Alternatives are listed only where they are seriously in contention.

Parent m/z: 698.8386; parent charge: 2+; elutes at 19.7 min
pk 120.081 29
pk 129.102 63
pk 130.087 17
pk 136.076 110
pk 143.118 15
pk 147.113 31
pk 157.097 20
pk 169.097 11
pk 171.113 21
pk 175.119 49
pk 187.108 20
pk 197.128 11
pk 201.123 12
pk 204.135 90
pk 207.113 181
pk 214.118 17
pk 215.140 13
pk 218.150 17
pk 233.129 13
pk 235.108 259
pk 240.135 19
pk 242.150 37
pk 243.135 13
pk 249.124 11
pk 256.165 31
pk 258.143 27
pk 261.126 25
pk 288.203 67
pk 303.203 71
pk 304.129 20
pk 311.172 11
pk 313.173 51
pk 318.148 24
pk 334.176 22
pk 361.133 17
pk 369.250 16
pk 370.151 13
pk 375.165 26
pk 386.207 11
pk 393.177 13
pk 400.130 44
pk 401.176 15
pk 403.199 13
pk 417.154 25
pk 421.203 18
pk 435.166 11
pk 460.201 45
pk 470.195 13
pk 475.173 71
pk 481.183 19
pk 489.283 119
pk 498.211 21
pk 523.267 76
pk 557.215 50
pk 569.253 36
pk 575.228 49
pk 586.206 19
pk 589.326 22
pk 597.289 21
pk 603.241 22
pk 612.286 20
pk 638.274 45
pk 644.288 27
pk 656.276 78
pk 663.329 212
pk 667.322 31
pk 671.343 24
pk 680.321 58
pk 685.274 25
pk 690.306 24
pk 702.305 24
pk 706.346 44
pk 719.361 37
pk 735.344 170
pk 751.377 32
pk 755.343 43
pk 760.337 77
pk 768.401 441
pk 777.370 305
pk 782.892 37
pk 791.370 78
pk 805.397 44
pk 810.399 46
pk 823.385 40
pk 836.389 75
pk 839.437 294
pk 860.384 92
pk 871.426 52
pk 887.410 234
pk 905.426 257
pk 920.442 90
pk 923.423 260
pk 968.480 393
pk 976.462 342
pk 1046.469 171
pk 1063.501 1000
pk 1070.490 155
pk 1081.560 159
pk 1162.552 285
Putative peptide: YAVSAQNC(+71.04)WVGK
Probability correct: 0.75
Alternative assignments: another sequence or form (confidence 0.25)
Peaks accounted for: y1-H2O 129.102, y1-NH3 130.087, imm. Y 136.076, int. AV-CO 143.118, y1 147.113, int. VG 157.097, int. AV 171.113, y2-NH3 187.108, y2 204.135, a2 207.113, b2 235.108, int. AVS-H2O 240.135, int. AVS 258.143, y3 303.203, b3 334.176, int. C(+71.04)W 361.133, int. SAQN 401.176, b4-H2O 403.199, int. QNC(+71.04) 417.154, b4 421.203, int. C(+71.04)WV 460.201, int. NC(+71.04)W 475.173, y4 489.283, y5 663.329, y6-NH3 760.337, y6 777.370, y7 905.426, y8 976.462, y9-NH3 1046.469, y9 1063.501, y10 1162.552

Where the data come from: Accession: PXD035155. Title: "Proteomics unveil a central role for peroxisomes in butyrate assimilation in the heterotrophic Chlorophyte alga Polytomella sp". In terms of species, the sample is from Polytomella sp. SAG 198.80. Cleavage enzyme: trypsin. Measurements were performed with Q Exactive HF as the instrument.